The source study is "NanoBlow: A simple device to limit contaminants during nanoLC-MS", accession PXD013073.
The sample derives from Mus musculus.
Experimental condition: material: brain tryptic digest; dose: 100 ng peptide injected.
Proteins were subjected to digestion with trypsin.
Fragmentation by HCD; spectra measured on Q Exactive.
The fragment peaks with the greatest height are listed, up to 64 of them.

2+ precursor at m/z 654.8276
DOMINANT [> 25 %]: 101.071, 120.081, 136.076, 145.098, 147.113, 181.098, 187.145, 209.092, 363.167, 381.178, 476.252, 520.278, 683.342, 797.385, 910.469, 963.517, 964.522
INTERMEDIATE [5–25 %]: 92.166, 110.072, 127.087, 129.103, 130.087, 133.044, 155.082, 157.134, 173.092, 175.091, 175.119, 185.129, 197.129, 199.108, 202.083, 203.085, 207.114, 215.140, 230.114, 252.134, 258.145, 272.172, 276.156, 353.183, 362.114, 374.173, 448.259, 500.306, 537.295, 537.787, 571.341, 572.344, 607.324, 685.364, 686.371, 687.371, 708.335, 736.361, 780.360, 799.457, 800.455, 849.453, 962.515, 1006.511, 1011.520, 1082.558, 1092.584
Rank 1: EPATINYPFEK
Match confidence: 99%
Modifications: none | Monoisotopic mass: 1307.6398 Da | Intensity explained: 39% | Cleavages seen: 8 of 10 | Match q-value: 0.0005 | From protein: NADH dehydrogenase [ubiquinone] iron-sulfur protein 8, mitochondrial (Ndufs8, Q8K3J1) | Position in protein: 80-90 | Taxon: Mus musculus | Neutral mass: 1307.641 Da | Residues the ladder does not order: E1-P2, P8-F9
Annotation: immonium F = 120.08; y1-H2O = 129.10; y1-NH3 = 130.09; immonium Y = 136.08; y1 = 147.11; a2 = 199.11; b2-H2O = 209.09; y2-H2O = 258.15; y2 = 276.16; internal PFE = 374.17; b4-H2O = 381.18; y4 = 520.28; y5 = 683.34; y6-NH3 = 780.36; y6 = 797.39; y7 = 910.47; y8 = 1011.52; y9 = 1082.56
Probable second peptide in the scan: SNC[Carbamidomethyl]VLEAFGNAK (2+), giving b2 = 202.08; b3 = 362.11; y6 = 607.32; y7 = 736.36; y8 = 849.45